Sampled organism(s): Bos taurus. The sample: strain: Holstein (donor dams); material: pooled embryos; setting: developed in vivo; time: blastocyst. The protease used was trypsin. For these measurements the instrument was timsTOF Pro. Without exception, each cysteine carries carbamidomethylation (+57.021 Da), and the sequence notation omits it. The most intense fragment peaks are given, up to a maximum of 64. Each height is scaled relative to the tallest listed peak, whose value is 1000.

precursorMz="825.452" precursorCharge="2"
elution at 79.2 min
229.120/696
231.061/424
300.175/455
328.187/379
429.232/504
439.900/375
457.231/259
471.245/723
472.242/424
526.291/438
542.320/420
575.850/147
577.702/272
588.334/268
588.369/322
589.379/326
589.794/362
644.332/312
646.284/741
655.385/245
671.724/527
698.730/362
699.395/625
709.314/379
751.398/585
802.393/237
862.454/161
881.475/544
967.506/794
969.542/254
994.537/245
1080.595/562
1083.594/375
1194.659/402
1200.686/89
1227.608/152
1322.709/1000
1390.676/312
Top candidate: VEVELLSYETQVLK
Est. probability: 90%
Formula: C75H124N16O25
Calculated monoisotopic mass: 1648.8924 Da
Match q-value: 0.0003
Precursor neutral mass: 1648.889 Da
Ions assigned: 588.369 y5; 967.506 y8; 1080.595 y9; 1322.709 y11; 229.120 b2; 328.187 b3; 457.231 b4; 699.395 y6-H2O; 862.454 y7-H2O; 588.334 y10-H2O^2+; 429.232 a4; 471.245 int EVEL